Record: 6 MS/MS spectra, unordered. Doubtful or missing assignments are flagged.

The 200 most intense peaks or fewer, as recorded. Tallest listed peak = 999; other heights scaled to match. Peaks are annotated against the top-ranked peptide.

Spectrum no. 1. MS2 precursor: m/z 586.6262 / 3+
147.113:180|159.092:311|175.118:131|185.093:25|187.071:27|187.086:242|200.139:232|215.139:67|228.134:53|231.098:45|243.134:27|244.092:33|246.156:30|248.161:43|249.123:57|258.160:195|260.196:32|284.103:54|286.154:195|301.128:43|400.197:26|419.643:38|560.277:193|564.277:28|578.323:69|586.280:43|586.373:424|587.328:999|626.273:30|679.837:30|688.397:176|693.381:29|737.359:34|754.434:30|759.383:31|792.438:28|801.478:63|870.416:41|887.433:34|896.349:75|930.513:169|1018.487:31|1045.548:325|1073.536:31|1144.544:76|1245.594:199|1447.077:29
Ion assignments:
147.113: y1
260.196: y2
759.383: y6
887.433: y7
1144.544: y9
1245.594: y10
679.837: y11 2+
286.154: b2
400.197: b3
870.416: y7-NH3
258.160: a2
159.092: W immonium
Best match: VWNLTEQQC[+57.0215]THTLK (99%)

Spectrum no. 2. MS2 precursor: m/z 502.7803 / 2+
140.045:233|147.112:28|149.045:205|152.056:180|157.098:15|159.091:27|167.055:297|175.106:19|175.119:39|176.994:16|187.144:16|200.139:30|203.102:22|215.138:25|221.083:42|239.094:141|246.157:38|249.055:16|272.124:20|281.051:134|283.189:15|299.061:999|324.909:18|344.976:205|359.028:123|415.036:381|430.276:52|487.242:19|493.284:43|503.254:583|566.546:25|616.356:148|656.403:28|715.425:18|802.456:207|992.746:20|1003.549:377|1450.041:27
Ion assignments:
175.119: y1
246.157: y2
430.276: y4
616.356: y5
715.425: y6
802.456: y7
203.102: b2
272.124: b3-H2O
175.106: a2
159.091: W immonium
Best match: TTSVWALAR (90%)

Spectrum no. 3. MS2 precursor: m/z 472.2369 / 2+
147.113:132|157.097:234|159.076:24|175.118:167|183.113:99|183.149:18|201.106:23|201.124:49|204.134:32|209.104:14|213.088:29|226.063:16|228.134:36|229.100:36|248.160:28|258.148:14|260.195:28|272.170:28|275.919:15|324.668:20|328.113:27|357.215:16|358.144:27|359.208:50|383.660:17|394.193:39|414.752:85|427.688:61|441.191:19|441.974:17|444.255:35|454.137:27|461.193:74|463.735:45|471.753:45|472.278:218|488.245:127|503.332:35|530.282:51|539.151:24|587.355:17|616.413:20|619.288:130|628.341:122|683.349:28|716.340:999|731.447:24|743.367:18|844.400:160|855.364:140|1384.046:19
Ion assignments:
175.118: y1
359.208: y3
488.245: y4
619.288: y5
716.340: y6
394.193: y7 2+
844.400: y8
157.097: b2
228.134: b3
201.106: int. PM-CO
229.100: int. PM
358.144: int. PME
Best match: VGAPMEPSR (99%)

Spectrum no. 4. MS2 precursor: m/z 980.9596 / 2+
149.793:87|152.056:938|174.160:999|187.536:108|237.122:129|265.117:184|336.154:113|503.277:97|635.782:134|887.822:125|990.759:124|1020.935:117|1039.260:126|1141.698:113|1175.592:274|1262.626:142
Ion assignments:
1175.592: y10
1262.626: y11
265.117: b2
336.154: b3
237.122: a2
Best match: TYAFSESPLATVDC[+57.0215]PFR (90%)

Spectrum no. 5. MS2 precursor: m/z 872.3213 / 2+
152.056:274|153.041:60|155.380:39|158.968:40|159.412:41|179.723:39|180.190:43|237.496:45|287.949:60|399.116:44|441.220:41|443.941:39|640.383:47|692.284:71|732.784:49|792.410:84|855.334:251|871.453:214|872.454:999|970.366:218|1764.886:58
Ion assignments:
692.284: y6
855.334: y7
970.366: y8
399.116: b4-H2O
Best match: EDDGDELDYGDDEEK (60%); something unlisted (40%)

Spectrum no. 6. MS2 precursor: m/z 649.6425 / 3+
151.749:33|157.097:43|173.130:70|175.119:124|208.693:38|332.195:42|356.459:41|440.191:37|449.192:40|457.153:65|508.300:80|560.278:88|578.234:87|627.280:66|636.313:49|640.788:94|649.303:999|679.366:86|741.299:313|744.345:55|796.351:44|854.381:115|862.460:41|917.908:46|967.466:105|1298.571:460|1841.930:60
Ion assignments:
175.119: y1
449.192: y4
578.234: y5
741.299: y6
854.381: y7
967.466: y8
744.345: y13-NH3 2+
173.130: a2
Best match: LSNQQSNHALLYEC[+57.0215]GGR (90%)

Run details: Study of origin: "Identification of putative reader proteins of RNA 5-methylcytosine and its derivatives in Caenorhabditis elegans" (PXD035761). Species sampled: Caenorhabditis elegans. Protease for the digest: trypsin. What were the spectra measured on? Q Exactive. Charge deconvolution was applied to those fragments whose charge was readable.